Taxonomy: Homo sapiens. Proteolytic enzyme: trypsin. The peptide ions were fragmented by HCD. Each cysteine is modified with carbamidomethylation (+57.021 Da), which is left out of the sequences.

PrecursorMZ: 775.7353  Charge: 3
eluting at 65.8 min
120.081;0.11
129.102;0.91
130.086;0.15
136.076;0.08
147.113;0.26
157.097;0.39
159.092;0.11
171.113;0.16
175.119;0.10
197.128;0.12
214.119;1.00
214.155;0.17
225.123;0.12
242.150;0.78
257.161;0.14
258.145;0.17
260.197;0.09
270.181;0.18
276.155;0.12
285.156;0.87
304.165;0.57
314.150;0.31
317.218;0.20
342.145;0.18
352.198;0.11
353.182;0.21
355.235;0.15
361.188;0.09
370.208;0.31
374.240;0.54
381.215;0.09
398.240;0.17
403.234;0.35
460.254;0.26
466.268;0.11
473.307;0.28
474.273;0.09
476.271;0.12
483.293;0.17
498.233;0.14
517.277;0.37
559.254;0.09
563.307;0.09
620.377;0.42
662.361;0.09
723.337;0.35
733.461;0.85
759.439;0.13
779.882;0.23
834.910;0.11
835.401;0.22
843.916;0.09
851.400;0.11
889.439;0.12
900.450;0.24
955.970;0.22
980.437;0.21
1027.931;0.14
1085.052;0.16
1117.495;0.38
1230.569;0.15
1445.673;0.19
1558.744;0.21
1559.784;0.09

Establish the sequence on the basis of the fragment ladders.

The precursor appears at m/z 775.7353 with charge 3+; its neutral mass is 2324.184 Da.

The y series goes from the C-terminus, and its starting value is water plus a proton (19.018):
y1 147.113: +128.095 = K
y2 276.155: +129.042 = E
y4 476.271: +200.116 = a gap that may be L/I + S, or T + V (this step gives no order)
y5 563.307: +87.036 = S
y6 723.337: +160.030 = C(+57.02)
y7 851.400: +128.063 = Q
y8 980.437: +129.037 = E
y9 1117.495: +137.058 = H
y10 1230.569: +113.074 = L/I
y12 1445.673: +215.104 = a gap that may be N + T, or Q + S (this step gives no order)
y13 1558.744: +113.071 = L/I
Gap from the last y ion to MH+: 766.45 = unidentified residues

From the N-terminus, the b series, with one proton (1.007) as its origin:
b? 157.097: +156.090 = a gap that may be R, or G + V (this step gives no order)
b? 214.119: +57.022 = G
b? 285.156: +71.037 = A
b? 398.240: +113.084 = L/I

Across the two ladders, b 398.240 to the complement of y 1558.744: 369.21 = unidentified residues

Putting the steps together: [156.090]GAL[369.21]L[215.104]LHEQCS[200.116]EK. This is not a full sequence. Each L may be isoleucine.

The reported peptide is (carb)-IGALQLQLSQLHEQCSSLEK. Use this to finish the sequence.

156.090: (carb)-I, 156.090 by calculation
369.21: QLQ, 369.201 by calculation
215.104: SQ, 215.091 by calculation
200.116: SL, 200.116 by calculation
The peptide's calculated mass is 2324.179 Da.

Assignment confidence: 0.99
Peak labels:
214.119 → b2
129.102 → a1
285.156 → b3
242.150 → LQ internal
157.097 → b1
1117.495 → y9
723.337 → y6
370.208 → QLQ internal
147.113 → y1
900.450 → y15^2
779.882 → y13^2
835.401 → y14-17^2
955.970 → y16-17^2
980.437 → y8
1558.744 → y13
1445.673 → y12
398.240 → b4
214.155 → LQ-28 internal
258.145 → y2-18
483.293 → LQLQ internal
1085.052 → y19^2
1230.569 → y10
355.235 → LQL internal
130.086 → y1-17
257.161 → a3
476.271 → y4
276.155 → y2
834.910 → y14-18^2
851.400 → y7
843.916 → y14^2
563.307 → y5
559.254 → y9^2